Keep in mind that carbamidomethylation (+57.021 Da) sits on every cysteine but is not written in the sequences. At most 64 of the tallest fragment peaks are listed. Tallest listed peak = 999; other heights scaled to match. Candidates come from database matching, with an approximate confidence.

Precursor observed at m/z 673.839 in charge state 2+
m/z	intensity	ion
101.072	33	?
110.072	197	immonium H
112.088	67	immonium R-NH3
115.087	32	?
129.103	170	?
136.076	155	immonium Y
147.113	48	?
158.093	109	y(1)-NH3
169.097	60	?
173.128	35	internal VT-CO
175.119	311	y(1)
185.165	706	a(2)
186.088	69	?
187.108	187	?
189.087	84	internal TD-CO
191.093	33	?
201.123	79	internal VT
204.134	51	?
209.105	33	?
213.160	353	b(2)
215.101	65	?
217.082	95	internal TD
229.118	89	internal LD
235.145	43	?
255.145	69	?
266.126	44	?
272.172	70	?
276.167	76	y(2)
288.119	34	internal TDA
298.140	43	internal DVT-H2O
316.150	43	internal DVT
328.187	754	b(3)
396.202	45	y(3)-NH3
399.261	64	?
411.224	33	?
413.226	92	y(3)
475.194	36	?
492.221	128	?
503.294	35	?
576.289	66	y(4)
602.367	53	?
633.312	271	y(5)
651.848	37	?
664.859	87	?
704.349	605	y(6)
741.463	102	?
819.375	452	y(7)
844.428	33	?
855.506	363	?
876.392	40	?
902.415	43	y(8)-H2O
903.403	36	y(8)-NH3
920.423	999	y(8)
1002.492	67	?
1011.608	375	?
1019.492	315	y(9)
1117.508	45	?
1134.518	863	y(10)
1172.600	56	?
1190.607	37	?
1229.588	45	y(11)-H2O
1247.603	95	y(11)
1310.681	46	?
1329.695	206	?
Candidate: VLDVTDAGYHTR
Certainty: 0.99
Could also be: nothing close
Explained intensity: 72%; Cleavages seen: 11 of 11

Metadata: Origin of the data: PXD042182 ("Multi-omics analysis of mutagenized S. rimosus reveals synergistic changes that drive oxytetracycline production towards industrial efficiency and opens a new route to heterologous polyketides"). Taxonomy: Streptomyces rimosus subsp. rimosus. Sample details: material: cells. For digestion, trypsin was used. For these measurements the instrument was Q Exactive HF. Note that fragments of known charge are reported as if singly charged.